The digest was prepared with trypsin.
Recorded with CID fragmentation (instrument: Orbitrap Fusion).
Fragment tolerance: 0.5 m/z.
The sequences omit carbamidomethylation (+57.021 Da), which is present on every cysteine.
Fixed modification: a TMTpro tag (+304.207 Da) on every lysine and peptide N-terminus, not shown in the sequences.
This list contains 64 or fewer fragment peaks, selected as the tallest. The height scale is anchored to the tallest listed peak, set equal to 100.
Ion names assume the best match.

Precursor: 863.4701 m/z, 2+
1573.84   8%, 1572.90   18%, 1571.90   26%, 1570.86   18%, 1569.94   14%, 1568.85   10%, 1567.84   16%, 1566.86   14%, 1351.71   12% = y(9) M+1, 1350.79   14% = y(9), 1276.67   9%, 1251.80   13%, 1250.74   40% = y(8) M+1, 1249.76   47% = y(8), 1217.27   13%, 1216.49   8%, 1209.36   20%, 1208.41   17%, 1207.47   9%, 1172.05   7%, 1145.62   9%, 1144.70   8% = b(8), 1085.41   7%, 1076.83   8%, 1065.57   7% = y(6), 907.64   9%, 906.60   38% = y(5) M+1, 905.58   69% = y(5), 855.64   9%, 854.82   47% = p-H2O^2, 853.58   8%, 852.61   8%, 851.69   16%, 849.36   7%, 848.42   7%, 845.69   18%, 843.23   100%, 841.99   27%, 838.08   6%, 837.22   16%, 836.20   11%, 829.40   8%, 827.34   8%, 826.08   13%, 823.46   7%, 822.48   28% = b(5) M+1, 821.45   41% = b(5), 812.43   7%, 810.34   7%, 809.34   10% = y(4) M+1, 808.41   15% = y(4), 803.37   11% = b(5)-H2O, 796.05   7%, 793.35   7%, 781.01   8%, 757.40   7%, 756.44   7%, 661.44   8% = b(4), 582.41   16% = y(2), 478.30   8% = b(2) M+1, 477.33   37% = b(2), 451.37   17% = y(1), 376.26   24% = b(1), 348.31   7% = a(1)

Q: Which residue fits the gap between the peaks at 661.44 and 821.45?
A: The gap is 160.01, which matches cysteine (C) with carbamidomethylation, residue mass 160.03.

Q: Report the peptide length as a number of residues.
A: It has 10 residues.

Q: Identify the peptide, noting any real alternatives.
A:
1) ATPSCPPEMK (99%)

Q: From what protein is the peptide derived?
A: Transmembrane protein 214 (TMEM214, Q6NUQ4), residues 373 to 382.

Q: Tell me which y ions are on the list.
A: y1, y2, y4, y5, y6, y8 and y9.

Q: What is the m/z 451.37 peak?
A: The ion at m/z 451.37 is y(1), corresponding to the last residue (K), charge 1+.